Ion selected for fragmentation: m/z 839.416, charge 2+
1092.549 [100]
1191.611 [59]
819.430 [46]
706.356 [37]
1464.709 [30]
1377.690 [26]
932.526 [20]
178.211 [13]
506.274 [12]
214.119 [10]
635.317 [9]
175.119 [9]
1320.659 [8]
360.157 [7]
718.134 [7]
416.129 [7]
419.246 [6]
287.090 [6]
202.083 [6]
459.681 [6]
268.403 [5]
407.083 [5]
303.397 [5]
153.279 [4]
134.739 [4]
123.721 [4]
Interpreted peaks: y1 175.12; y3 419.25; y4 506.27; y5 635.32; y6 706.36; y7 819.43; y8 932.53; y9 1092.55; y10 1191.61; y11 1320.66; y12 1377.69; y13 1464.71; b2 214.12; int NS 202.08
Sequence: VNSGEVC[Carbamidomethyl]LLAESPFR
P(correct): 99%
Chemical formula: C72H116N20O24S
Intensity explained: 84%
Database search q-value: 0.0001
Source protein: Transient receptor potential cation channel subfamily A member 1 isoform X1 (LOC113508425, A0A7E5X4C3)
Residues: 55-69
Organism: Trichoplusia ni
Neutral mass: 1676.817 Da

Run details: The study's record names Spodoptera frugiperda and Trichoplusia ni. Cell pellets lysed by sonication in RapiGest, reduced/alkylated, TCA precipitated, LysC/trypsin digested, HLB desalted, offline high-pH RP fractionation into 10 pooled fractions; nanoLC-MS/MS DDA HCD on Orbitrap Fusion Lumos. Recorded for this sample: strain: High Five; material: cells; extract: tryptic peptides, high pH reversed-phase prefractionated; method: MaxQuant Andromeda peak list, HCD FTMS. Digestion protease: trypsin. Processing: isotope clusters collapsed and converted to charge 1; other peaks left as measured.